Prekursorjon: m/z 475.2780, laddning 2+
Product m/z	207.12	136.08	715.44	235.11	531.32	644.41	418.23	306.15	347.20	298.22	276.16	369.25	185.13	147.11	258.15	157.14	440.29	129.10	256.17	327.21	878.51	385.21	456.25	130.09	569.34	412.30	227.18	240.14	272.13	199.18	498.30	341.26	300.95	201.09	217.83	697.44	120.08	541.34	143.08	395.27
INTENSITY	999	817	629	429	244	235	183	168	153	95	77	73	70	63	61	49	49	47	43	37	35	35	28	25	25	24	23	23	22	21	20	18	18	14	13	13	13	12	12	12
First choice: AYALLAAEK, confident
Formula: C44H72N10O13
Order not shown by the fragments: none
Marked peaks: 129.10 y1-H2O, 130.09 y1-NH3, 136.08 imm(Y), 143.08 int. AA, 147.11 y1, 157.14 int. AL-CO, 185.13 int. AL, 199.18 int. LL-CO, 201.09 int. AE, 207.12 a2, 227.18 int. LL, 235.11 b2, 256.17 int. LAA, 258.15 y2-H2O, 272.13 int. AAE, 276.16 y2, 298.22 int. ALL, 306.15 b3, 347.20 y3, 369.25 int. ALLA, 385.21 int. LAAE, 418.23 y4, 531.32 y5, 644.41 y6, 697.44 y7-H2O, 715.44 y7, 878.51 y8

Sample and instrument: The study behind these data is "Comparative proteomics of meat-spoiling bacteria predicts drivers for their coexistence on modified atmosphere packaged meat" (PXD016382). Five meat-spoiling bacteria (Brochothrix thermosphacta and four lactic acid bacteria of the genera Carnobacterium and Leuconostoc) were grown in a meat simulation medium under constant aeration with air, 100% N2, 30% CO2/70% O2 or 30% CO2/70% N2. The study asks how oxygen and carbon dioxide reshape each species' proteome, using label-free quantitative proteomics of exponential-phase cells from triplicate cultures. Sample details: material: bacterial cells; medium: meat simulation medium; time: exponential growth phase. Enzyme: trypsin. The instrument in this experiment was Q Exactive HF-X; ions were fragmented by HCD.